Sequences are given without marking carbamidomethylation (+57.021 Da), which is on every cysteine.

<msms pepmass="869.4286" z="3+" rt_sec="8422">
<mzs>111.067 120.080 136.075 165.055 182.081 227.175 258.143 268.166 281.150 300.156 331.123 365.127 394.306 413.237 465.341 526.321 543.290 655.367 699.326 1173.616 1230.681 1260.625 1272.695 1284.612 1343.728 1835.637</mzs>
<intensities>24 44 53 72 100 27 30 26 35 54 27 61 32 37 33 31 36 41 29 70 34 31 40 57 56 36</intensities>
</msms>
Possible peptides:
  LADLLEENQEELATIEALDSGAVY: probable
Modifications: none
Formula: C113H180N26O44
Theoretical neutral mass: 2605.2647 Da
Error: -0.3 ppm
Explained intensity: 39%
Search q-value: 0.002
Species: Homo sapiens
Precursor neutral mass: 2605.264 Da
Assignments:
- 182.08: y1
- 1284.61: b11
- 300.16: b3
- 136.08: immonium Y
- 655.37: b6
- 413.24: b4
- 281.15: y2
- 526.32: b5
- 331.12: int(DSGA)

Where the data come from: The sample material stems from Homo sapiens. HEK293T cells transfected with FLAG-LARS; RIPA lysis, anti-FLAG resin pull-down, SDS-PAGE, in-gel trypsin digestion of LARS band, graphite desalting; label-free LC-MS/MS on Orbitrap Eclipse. Experimental condition: strain: HEK293T; material: cells; genotype: overexpression of FLAG-tagged LARS; extract: anti-FLAG affinity purification, in-gel digest of LARS band. Proteins were digested with trypsin. Acquired on Orbitrap Eclipse.